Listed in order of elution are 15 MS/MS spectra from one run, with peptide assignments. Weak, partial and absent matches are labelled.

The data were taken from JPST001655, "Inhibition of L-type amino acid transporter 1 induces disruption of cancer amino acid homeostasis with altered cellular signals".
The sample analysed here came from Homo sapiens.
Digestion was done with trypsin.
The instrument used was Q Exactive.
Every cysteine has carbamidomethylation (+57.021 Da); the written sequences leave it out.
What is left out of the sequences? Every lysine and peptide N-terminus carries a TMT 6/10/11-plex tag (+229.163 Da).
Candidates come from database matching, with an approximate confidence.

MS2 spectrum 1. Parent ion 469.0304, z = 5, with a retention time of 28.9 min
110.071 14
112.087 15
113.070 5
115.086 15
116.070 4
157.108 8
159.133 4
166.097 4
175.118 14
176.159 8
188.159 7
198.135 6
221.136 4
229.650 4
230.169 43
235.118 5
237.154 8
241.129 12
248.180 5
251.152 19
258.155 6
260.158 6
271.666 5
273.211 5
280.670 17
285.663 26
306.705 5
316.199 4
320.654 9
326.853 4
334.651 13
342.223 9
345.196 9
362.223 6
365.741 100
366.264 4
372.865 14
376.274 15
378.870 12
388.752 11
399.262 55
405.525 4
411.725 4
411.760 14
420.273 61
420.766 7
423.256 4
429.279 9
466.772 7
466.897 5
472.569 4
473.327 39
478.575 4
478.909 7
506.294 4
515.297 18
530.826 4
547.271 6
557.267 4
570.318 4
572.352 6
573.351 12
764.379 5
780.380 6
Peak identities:
y1 +K 376.274
y2 +P 473.327
y4++ +TR 365.741
y5++ +D 423.256
y6++ +S 466.772
y7++ +P 515.297
b1 +D 345.196
b2++ +R 251.152
b3++ +S[+79.9663] 334.651
y3-NH3++ 306.705
y7-H2O++ 506.294
y11-NH3++ 780.380
b3-H3PO4 570.318
b3-H3PO4++ 285.663
int(PSDTR) 557.267
imm H 110.071
imm R-NH3 112.087
cleaved tag 230.169
Sequence: DRS[+79.9663]PHRSS[+79.9663]PSDTRPK [moderate] or DRS[+79.9663]PHRS[+79.9663]SPSDTRPK [very weak]
Localization is not certain.
Measured neutral mass: 2340.116 Da

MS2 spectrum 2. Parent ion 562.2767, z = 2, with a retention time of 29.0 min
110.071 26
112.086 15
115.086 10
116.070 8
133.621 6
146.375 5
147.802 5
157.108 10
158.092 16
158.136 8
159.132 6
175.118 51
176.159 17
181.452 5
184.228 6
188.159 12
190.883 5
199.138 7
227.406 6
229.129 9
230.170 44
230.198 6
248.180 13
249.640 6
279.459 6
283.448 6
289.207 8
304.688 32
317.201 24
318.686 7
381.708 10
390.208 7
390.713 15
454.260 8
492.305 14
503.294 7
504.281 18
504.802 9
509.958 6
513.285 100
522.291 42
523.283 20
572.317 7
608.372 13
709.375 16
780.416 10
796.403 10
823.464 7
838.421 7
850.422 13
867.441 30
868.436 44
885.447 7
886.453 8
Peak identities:
y1 +R 175.118
y4 +SGA 390.208
y5 +L 503.294
b1 +S 317.201
b2 +H 454.260
y1-H2O 157.108
y1-NH3 158.092
y2-NH3 229.129
y6-H3PO4 572.317
y7-H3PO4 709.375
b3-H3PO4 523.283
b4-H3PO4++ 318.686
b6-H3PO4 780.416
b6-H3PO4++ 390.713
a1 289.207
precursor-H3PO4++ 513.285
imm H 110.071
imm R-NH3 112.086
cleaved tag 230.170
Sequence: SHS[+79.9663]LSGAR [very strong]
Bond coverage: 5 of 7
Measured neutral mass: 1122.539 Da

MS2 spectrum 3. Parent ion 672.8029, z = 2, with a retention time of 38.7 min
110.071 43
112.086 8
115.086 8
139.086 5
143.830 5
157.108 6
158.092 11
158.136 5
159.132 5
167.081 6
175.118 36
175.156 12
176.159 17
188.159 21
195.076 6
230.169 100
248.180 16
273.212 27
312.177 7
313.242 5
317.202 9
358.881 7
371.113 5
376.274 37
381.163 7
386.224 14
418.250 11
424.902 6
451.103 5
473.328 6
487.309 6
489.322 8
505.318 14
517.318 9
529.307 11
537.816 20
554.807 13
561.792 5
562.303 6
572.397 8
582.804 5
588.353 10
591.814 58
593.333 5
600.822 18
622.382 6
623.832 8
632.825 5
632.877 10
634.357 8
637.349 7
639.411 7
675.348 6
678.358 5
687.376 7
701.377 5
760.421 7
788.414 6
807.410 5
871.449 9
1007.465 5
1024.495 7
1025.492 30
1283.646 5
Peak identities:
y1 +R 175.118
y2 +H 312.177
b1 +S 317.202
b2 +T 418.250
b3 +V 517.318
b4 +A 588.353
y1-H2O 157.108
y1-NH3 158.092
b6-H3PO4 788.414
a3 489.322
imm H 110.071
imm R-NH3 112.086
cleaved tag 230.169
Sequence: STVAS[+79.9663]MM[+15.9949]HR [strong] or STVAS[+79.9663]M[+15.9949]MHR [very weak]
Localization is not certain.
Bond coverage: 6 of 8
Measured neutral mass: 1343.591 Da

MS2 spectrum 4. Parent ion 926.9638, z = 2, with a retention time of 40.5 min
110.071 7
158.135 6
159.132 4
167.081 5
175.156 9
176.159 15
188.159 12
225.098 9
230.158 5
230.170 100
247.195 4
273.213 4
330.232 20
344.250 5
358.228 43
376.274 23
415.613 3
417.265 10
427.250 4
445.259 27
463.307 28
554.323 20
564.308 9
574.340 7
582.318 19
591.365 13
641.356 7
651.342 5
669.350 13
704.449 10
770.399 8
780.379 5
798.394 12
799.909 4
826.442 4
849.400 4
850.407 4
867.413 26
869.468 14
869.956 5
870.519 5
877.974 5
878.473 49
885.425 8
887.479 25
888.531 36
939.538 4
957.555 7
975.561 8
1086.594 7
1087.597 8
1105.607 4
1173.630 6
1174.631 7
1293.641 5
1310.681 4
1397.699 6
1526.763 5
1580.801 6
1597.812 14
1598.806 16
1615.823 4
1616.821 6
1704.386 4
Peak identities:
y1 +K 376.274
y2 +S 463.307
y3 +Q 591.365
y4 +L 704.449
y6 +PS 888.531
b1 +Q 358.228
b2 +S 445.259
b3 +H 582.318
b4 +S 669.350
b5 +E 798.394
y3-NH3 574.340
y6-H2O 870.519
y7-H3PO4 957.555
y8-H3PO4 1086.594
y9-H3PO4 1173.630
y10-H3PO4 1310.681
b2-H2O 427.250
b3-H2O 564.308
b4-H2O 651.342
b5-H2O 780.379
b6-H3PO4 867.413
a1 330.232
a2 417.265
a3 554.323
a4 641.356
a5 770.399
precursor-H3PO4++ 877.974
int(SH) 225.098
imm H 110.071
cleaved tag 230.170
y8-H3PO4 isotope 1087.597
y9-H3PO4 isotope 1174.631
Sequence: QSHSES[+79.9663]PSLQSK [strong]
Bond coverage: 10 of 11
Measured neutral mass: 1851.913 Da

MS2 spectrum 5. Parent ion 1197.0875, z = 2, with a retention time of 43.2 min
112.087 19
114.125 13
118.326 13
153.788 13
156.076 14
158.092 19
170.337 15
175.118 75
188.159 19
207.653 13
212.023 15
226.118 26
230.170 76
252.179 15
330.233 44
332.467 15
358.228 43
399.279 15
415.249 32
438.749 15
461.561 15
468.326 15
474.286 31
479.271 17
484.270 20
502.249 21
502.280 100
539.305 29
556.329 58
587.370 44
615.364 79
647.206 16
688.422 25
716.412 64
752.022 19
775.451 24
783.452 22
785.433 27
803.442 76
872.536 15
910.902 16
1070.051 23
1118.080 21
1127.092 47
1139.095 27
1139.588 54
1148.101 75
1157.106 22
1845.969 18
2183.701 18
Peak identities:
y1 +R 175.118
y4 +PQR 556.329
b1 +Q 358.228
b2 +G 415.249
b3 +S 502.280
b4 +I 615.364
b5 +T 716.412
b6 +S 803.442
y1-NH3 158.092
y4-NH3 539.305
b3-H2O 484.270
b6-H2O 785.433
a1 330.233
a3 474.286
a4 587.370
a6 775.451
precursor-H3PO4++ 1148.101
int(PQ) 226.118
imm R-NH3 112.087
cleaved tag 230.170
Sequence: QGSITSPQANEQSVT[+79.9663]PQRR [moderate] or QGSITSPQANEQS[+79.9663]VTPQRR [very weak]
Localization is not certain.
Measured neutral mass: 2392.160 Da

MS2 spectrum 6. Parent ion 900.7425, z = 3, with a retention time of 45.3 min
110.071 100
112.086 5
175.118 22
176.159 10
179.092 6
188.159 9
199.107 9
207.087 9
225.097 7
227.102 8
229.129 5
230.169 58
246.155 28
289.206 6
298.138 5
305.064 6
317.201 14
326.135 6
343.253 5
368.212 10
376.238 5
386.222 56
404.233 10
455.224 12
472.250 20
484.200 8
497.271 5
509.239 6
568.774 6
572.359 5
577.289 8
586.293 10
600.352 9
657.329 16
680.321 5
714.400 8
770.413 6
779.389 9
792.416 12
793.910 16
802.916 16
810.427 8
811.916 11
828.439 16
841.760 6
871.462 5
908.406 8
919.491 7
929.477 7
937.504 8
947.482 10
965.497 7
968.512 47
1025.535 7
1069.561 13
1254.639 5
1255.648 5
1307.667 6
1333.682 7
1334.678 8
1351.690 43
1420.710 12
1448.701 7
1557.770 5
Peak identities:
y1 +R 175.118
y2 +A 246.155
y4 +PE 472.250
y6 +GQ 657.329
y7 +L 770.413
y8 +T 871.462
y9 +P 968.512
y10 +T 1069.561
y12 +GQ 1254.639
y13 +P 1351.690
b1 +S 317.201
b2 +S[+79.9663] 484.200
b4 +PV 680.321
b6 +NN 908.406
y2-NH3 229.129
y4-NH3 455.224
y13-H2O 1333.682
y14-H3PO4 1420.710
y15-H3PO4 1557.770
y15-H3PO4++ 779.389
b2-H3PO4 386.222
b6-H3PO4 810.427
b7-H3PO4 947.482
a1 289.206
int(TP) 199.107
int(PE) 227.102
int(PEA) 298.138
int(HS[+79.9663]) 305.064
int(PTLGQ) 497.271
imm H 110.071
imm R-NH3 112.086
cleaved tag 230.169
y12 isotope 1255.648
y13-H2O isotope 1334.678
Sequence: SS[+79.9663]PVNNHHS[+79.9663]PGQTPTLGQPEAR [very strong]
Bond coverage: 14 of 21
Measured neutral mass: 2699.206 Da

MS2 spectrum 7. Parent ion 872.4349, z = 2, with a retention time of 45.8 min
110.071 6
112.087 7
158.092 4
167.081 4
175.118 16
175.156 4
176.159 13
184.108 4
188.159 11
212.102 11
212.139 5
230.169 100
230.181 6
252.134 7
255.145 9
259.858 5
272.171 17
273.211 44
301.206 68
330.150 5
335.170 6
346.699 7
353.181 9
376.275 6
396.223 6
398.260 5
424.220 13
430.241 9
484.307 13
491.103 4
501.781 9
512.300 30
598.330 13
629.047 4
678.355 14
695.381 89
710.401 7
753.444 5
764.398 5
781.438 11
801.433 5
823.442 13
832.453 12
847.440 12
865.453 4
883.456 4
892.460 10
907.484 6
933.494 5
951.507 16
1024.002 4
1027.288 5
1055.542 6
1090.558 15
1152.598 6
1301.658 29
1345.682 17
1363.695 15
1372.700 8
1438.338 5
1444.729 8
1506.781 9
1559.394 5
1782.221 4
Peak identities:
y1 +R 175.118
y2 +P 272.171
y4 +SA 430.241
y6 +PA 598.330
y7 +P 695.381
b1 +A 301.206
b2 +P 398.260
b3 +N 512.300
b5 +PT 710.401
b6 +A 781.438
y1-NH3 158.092
y2-NH3 255.145
y7-NH3 678.355
y8-H3PO4 764.398
y14-H3PO4 1345.682
b7-NH3 865.453
b8-H3PO4 951.507
a1 273.211
a3 484.307
a6 753.444
precursor-H3PO4++ 823.442
int(PN-CO) 184.108
int(PN) 212.102
int(PPAS) 353.181
int(PPASA) 424.220
imm R-NH3 112.087
cleaved tag 230.169
Sequence: APNPTATS[+79.9663]PPASAPR [strong]
Bond coverage: 10 of 14
Measured neutral mass: 1742.855 Da

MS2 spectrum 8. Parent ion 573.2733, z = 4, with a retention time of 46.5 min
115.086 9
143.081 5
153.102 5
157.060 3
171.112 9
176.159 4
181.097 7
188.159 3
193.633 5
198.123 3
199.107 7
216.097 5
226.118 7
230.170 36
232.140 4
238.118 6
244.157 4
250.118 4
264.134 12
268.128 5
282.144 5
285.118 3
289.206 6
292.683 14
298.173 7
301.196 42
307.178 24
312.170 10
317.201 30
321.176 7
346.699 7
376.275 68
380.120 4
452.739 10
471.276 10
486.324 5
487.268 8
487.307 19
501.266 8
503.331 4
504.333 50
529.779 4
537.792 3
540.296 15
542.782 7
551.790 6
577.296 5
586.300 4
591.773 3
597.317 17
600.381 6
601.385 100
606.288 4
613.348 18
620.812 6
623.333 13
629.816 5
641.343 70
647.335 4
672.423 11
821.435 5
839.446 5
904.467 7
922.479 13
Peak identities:
y1 +K 376.275
y2 +Q 504.333
y3 +P 601.385
y3++ 301.196
y4 +A 672.423
b1 +S 317.201
b3 +PG 471.276
y2-H2O 486.324
y2-NH3 487.307
y2-NH3++ 244.157
y3-NH3++ 292.683
b4-H3PO4 540.296
b5-H3PO4 641.343
b7-H3PO4 839.446
a1 289.206
int(TP-CO) 171.112
int(TP-H2O) 181.097
int(PQ-CO) 198.123
int(TP) 199.107
int(SQ) 216.097
int(PQ) 226.118
int(PTT[+79.9663]) 380.120
cleaved tag 230.170
Sequence: SPGS[+79.9663]TPTT[+79.9663]PTSSQAPQK [weak] or SPGST[+79.9663]PTT[+79.9663]PTSSQAPQK [very weak] or SPGS[+79.9663]TPTTPTS[+79.9663]SQAPQK [very weak] or SPGS[+79.9663]TPTTPT[+79.9663]SSQAPQK [very weak]
Localization is not certain.
Measured neutral mass: 2289.064 Da

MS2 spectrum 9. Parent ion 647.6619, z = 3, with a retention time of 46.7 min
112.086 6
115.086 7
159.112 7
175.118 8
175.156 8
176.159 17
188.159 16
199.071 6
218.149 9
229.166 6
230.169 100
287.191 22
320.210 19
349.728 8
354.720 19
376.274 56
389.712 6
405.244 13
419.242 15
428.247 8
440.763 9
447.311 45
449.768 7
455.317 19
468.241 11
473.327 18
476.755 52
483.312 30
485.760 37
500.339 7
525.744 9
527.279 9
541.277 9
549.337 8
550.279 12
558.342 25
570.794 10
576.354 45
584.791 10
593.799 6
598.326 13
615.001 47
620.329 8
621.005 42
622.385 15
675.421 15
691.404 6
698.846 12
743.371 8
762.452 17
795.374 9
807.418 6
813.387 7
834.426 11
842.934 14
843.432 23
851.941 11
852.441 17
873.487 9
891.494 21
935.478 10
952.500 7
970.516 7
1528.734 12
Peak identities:
y1 +K 376.274
y2 +A 447.311
y3 +E 576.354
y4 +V 675.421
y5 +S 762.452
y6 +E 891.494
b1 +G 287.191
b3 +PV 483.312
b4++ +R 320.210
b7++ +S[+79.9663]ED 525.744
y3-H2O 558.342
y6-H2O 873.487
b4-NH3 622.385
b5-H3PO4++ 354.720
b6-H3PO4++ 419.242
b7-H3PO4 952.500
b7-H3PO4++ 476.755
b8-H3PO4++ 541.277
b9-H3PO4++ 584.791
b11-H3PO4++ 698.846
a3 455.317
precursor-H3PO4+++ 615.001
imm R-NH3 112.086
cleaved tag 230.169
Sequence: GPVRS[+79.9663]EDESVEAK [very strong]
Bond coverage: 9 of 12
Measured neutral mass: 1939.964 Da

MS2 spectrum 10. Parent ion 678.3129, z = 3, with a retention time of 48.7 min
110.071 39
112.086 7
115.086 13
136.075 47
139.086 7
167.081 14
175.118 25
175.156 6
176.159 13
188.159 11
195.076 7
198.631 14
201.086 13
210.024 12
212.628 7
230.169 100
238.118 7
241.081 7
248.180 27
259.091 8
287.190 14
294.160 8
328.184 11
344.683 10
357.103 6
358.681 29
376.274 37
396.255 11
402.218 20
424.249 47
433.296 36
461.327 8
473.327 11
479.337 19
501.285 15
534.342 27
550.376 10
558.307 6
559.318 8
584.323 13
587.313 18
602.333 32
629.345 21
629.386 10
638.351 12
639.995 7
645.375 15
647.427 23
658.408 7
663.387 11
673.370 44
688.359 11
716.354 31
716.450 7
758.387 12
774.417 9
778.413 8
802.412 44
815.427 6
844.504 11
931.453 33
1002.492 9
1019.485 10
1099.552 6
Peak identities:
y1 +K 376.274
y2 +G 433.296
y3 +T 534.342
y4 +E 663.387
y5 +D 778.413
b1 +G 287.190
b2 +H 424.249
b2++ 212.628
b3 +Y 587.313
b3++ 294.160
b4 +E 716.354
b4++ 358.681
b5 +V 815.427
y4-H2O 645.375
y8-H3PO4 1019.485
a2 396.255
a3 559.318
a4 688.359
imm H 110.071
imm Y 136.075
cleaved tag 230.169
Sequence: GHYEVTGS[+79.9663]DDETGK [weak] or GHYEVT[+79.9663]GSDDETGK [weak]
Localization is not certain.
Measured neutral mass: 2031.917 Da

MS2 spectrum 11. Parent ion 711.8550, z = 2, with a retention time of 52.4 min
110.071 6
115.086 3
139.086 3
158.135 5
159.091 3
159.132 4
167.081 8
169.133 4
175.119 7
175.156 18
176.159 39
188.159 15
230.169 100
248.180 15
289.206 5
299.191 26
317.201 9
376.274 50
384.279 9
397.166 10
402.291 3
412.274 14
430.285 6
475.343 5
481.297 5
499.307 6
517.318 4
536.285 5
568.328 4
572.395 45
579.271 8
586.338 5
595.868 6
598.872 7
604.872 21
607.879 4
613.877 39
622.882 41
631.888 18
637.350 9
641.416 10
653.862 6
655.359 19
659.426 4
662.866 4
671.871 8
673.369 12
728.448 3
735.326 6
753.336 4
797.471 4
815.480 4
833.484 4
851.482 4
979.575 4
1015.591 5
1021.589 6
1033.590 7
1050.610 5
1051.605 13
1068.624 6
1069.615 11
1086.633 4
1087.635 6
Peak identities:
y1 +K 376.274
y2 +V 475.343
y3 +P 572.395
b1 +S[+79.9663] 397.166
y4-H3PO4 641.416
y5-H3PO4 728.448
y6-H3PO4 815.480
b2-H3PO4 412.274
b3-H3PO4 499.307
b3-H2O 579.271
b4-H3PO4 586.338
b5-H3PO4 753.336
precursor-H3PO4++ 662.866
cleaved tag 230.169
Sequence: S[+79.9663]LSSS[+79.9663]PVK [moderate] or S[+79.9663]LSS[+79.9663]SPVK [very weak]
Localization is not certain.
Measured neutral mass: 1421.695 Da

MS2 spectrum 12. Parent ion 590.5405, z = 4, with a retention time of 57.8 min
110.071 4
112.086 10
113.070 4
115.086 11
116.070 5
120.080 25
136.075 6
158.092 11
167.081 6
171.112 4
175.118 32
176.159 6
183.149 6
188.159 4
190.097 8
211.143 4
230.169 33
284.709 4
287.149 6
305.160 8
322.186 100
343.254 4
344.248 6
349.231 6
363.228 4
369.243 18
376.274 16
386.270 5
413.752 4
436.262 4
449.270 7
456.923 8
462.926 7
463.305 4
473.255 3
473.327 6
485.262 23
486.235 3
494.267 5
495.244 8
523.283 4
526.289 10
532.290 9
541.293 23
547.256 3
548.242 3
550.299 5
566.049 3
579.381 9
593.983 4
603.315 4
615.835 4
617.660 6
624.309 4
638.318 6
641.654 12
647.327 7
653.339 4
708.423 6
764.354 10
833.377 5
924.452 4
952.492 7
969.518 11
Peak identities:
y1 +R 175.118
y2 +F 322.186
y6 764.354
b1 +R 386.270
b4++ +PLE 363.228
b6 +ED 969.518
b6++ 485.262
y1-NH3 158.092
y2-NH3 305.160
y4-H2O 548.242
y7-H3PO4 833.377
y8-H3PO4++ 495.244
b3-NH3 579.381
b4-NH3 708.423
b6-NH3 952.492
precursor-H3PO4++++ 566.049
int(PL-CO) 183.149
int(PL) 211.143
imm R-NH3 112.086
imm F 120.080
cleaved tag 230.169
Sequence: RPLEEDFRRS[+79.9663]PTEDFR [very strong]
Bond coverage: 6 of 15
Measured neutral mass: 2358.133 Da

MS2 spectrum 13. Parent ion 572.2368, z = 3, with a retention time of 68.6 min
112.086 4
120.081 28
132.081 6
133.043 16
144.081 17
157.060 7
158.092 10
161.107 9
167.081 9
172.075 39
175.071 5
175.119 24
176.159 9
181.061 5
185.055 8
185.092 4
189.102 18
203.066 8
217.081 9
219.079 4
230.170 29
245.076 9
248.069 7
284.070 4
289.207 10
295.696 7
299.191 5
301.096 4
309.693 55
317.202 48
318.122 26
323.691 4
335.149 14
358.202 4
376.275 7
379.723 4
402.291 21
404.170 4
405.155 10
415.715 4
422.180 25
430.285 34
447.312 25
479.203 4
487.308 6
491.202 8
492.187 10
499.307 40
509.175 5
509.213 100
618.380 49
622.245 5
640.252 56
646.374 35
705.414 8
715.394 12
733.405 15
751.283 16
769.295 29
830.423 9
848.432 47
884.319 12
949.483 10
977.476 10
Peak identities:
y1 +R 175.119
y2 +C 335.149
y3 +S 422.180
y4 +S 509.213
y5 +M 640.252
y6 +E 769.295
y7 +D 884.319
b1 +S 317.202
b2 +L 430.285
y1-NH3 158.092
y2-NH3 318.122
y3-H2O 404.170
y3-NH3 405.155
y4-H2O 491.202
y4-NH3 492.187
y5-H2O 622.245
y6-H2O 751.283
b3-H3PO4 499.307
b4-H3PO4 646.374
b5-H3PO4 733.405
b6-H3PO4 848.432
b7-H3PO4 977.476
a1 289.207
a2 402.291
int(SS-H2O) 157.060
int(SS) 175.071
int(SD-H2O) 185.055
int(SD) 203.066
int(DE-CO) 217.081
int(MS) 219.079
int(DE) 245.076
int(SC) 248.069
imm R-NH3 112.086
imm F 120.081
imm C(cam) 133.043
cleaved tag 230.170
Sequence: SLS[+79.9663]FSDEMSSCR [very strong]
Bond coverage: 9 of 11
Measured neutral mass: 1713.689 Da

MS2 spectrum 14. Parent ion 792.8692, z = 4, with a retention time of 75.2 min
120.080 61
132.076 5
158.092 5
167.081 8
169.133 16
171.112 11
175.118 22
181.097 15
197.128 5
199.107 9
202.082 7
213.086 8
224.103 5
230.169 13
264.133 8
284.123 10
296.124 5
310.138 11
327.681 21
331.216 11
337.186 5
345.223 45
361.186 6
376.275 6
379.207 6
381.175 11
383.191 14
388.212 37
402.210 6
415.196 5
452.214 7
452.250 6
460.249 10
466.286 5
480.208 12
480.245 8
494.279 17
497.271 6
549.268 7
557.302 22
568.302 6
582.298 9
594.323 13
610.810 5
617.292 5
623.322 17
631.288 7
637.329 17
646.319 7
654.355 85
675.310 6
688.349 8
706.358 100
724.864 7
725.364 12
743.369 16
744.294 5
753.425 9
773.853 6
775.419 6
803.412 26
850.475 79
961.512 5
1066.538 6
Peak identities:
y1 +R 175.118
y3 +AV 345.223
y4 +D 460.249
y5 +P 557.302
y6 +P 654.355
y6++ 327.681
y7 +V 753.425
y8 +P 850.475
b1 +T 331.216
b2 +Y 494.279
b3 +E 623.322
y1-NH3 158.092
y6-NH3 637.329
y9-NH3 961.512
b4-H3PO4 706.358
b5-H3PO4 803.412
a2 466.286
int(PV-CO) 169.133
int(GL) 171.112
int(PT-H2O) 181.097
int(PV) 197.128
int(PT) 199.107
int(SN) 202.082
int(DP) 213.086
int(PDA) 284.123
int(PPD) 310.138
int(PPDA) 381.175
int(PGLD) 383.191
int(PGLDP) 480.245
int(PTFSNQ) 675.310
imm F 120.080
cleaved tag 230.169
Sequence: TYET[+79.9663]PPPS[+79.9663]PGLDPTFSNQPVPPDAVR [strong]
Bond coverage: 10 of 25
Measured neutral mass: 3167.448 Da

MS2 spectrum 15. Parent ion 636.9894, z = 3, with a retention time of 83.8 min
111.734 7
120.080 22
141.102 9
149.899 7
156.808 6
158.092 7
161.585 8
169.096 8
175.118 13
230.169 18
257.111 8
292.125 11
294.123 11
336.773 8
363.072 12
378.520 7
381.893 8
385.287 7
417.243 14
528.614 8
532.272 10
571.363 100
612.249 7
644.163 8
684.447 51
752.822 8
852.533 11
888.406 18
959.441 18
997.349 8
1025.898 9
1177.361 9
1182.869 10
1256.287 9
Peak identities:
y1 +R 175.118
y3 +IE 417.243
y4 +D 532.272
b3 +LLD 571.363
b4 +L 684.447
b6 +PA 852.533
y1-NH3 158.092
y8-H3PO4 888.406
y9-H3PO4 959.441
int(PA-CO) 141.102
int(PA) 169.096
cleaved tag 230.169
Sequence: LLDLPAAASS[+79.9663]EDIER [weak] or LLDLPAAAS[+79.9663]SEDIER [weak]
Localization is not certain.
Measured neutral mass: 1907.946 Da